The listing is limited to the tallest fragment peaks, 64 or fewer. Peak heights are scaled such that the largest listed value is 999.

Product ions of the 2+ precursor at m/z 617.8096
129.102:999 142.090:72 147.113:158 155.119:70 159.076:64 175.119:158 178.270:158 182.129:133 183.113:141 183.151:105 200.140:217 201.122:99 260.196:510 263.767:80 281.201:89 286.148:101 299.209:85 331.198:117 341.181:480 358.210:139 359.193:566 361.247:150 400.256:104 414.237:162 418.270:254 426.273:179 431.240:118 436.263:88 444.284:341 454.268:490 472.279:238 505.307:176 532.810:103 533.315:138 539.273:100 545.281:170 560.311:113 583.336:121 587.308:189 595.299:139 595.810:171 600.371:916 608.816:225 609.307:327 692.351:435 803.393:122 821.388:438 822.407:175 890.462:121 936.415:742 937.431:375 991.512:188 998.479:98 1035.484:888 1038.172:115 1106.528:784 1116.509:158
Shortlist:
- KAVDEFNQQR: 99%
Molecular formula: C52H83N17O18; Error: -4.5 ppm; Share of listed intensity explained: 38%; Bond coverage: 8 of 9; Source protein: Aldehyde oxidase 3 (Aox3, G3X982); Residues: 987-996; Species: Mus musculus; Order not shown by the fragments: none
Annotation: 175.119: y1; 431.240: y3; 545.281: y4; 692.351: y5; 821.388: y6; 936.415: y7; 1035.484: y8; 1106.528: y9; 200.140: b2; 299.209: b3; 414.237: b4; 286.148: y2-NH3; 803.393: y6-H2O; 182.129: b2-H2O; 183.113: b2-NH3; 281.201: b3-H2O; 608.816: parent-H2O²⁺; 609.307: parent-NH3²⁺

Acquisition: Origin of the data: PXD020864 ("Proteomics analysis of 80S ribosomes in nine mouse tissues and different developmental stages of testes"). The sample was obtained from Mus musculus. Sample details: material: liver; time: adult; extract: 80S ribosome (monosome) proteins. The peptides result from digestion with trypsin. Run on Orbitrap Fusion Lumos, fragmented with HCD.